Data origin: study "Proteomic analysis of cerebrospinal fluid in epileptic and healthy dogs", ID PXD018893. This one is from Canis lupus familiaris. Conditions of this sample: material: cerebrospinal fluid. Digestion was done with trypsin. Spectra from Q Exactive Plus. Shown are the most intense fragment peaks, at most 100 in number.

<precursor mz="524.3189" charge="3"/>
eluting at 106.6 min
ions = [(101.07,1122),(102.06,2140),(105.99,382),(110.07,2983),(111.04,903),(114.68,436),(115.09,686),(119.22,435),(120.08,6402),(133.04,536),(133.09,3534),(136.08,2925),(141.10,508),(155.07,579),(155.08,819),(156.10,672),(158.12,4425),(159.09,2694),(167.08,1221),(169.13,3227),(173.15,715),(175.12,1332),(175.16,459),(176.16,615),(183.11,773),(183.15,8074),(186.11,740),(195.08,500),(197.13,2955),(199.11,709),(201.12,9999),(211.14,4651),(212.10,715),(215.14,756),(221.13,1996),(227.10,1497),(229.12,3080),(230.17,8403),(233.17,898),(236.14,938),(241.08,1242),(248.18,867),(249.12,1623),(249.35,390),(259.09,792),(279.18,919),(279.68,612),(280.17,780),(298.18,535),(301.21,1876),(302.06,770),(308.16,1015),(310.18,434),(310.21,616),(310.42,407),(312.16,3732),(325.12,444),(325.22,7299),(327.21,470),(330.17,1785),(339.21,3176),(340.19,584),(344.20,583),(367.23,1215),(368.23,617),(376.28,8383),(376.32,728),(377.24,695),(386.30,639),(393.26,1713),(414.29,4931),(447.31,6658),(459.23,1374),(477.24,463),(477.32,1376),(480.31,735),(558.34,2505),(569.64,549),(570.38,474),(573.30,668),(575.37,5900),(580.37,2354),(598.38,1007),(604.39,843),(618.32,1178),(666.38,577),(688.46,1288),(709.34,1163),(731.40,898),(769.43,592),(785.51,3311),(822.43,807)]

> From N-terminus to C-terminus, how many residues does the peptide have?
Its length is 12 residues.

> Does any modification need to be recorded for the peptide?
Yes, it bears a TMT 6/10/11-plex tag on K12.

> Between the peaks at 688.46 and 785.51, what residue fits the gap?
The gap equals 97.05 and corresponds to proline (P), which has a residue mass of 97.05.

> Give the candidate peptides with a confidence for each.
1. DLTFLPVPIQAK(tmt) (0.99)

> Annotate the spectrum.
y1: 376.28
y2: 447.31
y3: 575.37
y4: 688.46
y5: 785.51
y5^2+: 393.26
b2: 229.12
b3: 330.17
b4: 477.24
y3-NH3: 558.34
y3-NH3^2+: 279.68
b3-H2O: 312.16
b4-H2O: 459.23
a2: 201.12
int(LPV): 310.21
imm. Q: 101.07
imm. F: 120.08
whole tag: 230.17

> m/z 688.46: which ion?
m/z 688.46 = y4; the last 4 residues (IQAK), charge 1+.

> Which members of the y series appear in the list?
y1, y2, y3, y4 and y5.

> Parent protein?
Angiotensinogen (AGT, A0A8C0NFU3), residues 117 to 128 (not unique: other genes encoding it, 1).

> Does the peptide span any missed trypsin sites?
None present.